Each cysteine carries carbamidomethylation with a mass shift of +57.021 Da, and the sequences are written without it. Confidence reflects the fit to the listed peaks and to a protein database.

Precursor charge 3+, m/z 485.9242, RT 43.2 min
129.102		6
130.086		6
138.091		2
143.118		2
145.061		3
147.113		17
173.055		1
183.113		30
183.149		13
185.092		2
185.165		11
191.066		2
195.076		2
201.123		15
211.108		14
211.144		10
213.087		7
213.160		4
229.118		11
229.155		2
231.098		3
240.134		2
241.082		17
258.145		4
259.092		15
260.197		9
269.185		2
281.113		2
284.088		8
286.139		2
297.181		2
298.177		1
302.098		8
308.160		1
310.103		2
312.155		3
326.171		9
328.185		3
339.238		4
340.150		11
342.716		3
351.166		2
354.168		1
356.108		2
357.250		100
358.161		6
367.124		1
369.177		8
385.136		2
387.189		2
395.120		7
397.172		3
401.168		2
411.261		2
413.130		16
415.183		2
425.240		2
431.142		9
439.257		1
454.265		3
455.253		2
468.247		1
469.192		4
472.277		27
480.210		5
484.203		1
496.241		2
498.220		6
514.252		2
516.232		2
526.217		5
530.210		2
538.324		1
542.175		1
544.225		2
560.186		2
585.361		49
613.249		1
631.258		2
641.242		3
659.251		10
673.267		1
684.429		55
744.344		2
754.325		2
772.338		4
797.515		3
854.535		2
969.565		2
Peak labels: 147.113 -> y1, 260.197 -> y2, 357.250 -> y3, 472.277 -> y4, 585.361 -> y5, 684.429 -> y6, 342.716 -> y6++, 797.515 -> y7, 854.535 -> y8, 969.565 -> y9, 229.118 -> b2, 358.161 -> b3, 659.251 -> b6, 772.338 -> b7, 129.102 -> y1-H2O, 130.086 -> y1-NH3, 339.238 -> y3-H2O, 454.265 -> y4-H2O, 455.253 -> y4-NH3, 211.108 -> b2-H2O, 340.150 -> b3-H2O, 469.192 -> b4-H2O, 641.242 -> b6-H2O, 754.325 -> b7-H2O, 201.123 -> a2, 631.258 -> a6, 744.344 -> a7, 145.061 -> internal N[Deamidated]G-CO, 173.055 -> internal N[Deamidated]G, 183.149 -> internal PL-CO, 185.092 -> internal DP-CO, 185.165 -> internal IV-CO, 211.144 -> internal PL, 213.087 -> internal DP, 213.160 -> internal IV, 231.098 -> internal EE-CO, 241.082 -> internal EE-H2O, 259.092 -> internal EE, 284.088 -> internal EN[Deamidated]G-H2O, 286.139 -> internal N[Deamidated]GI, 302.098 -> internal EN[Deamidated]G, 326.171 -> internal LDP, 328.185 -> internal VLD, 415.183 -> internal EN[Deamidated]GI, 425.240 -> internal VLDP, 431.142 -> internal EEN[Deamidated]G, 439.257 -> internal LDPL
Call: EVEEN[Deamidated]GIVLDPLK [0.99]
PTMs: deamidation on N5 | Precursor mass error: +0.2 ppm

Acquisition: Sample source (organism): Homo sapiens. The peptides come from proteins digested with trypsin. For these spectra the fragmentation method was HCD.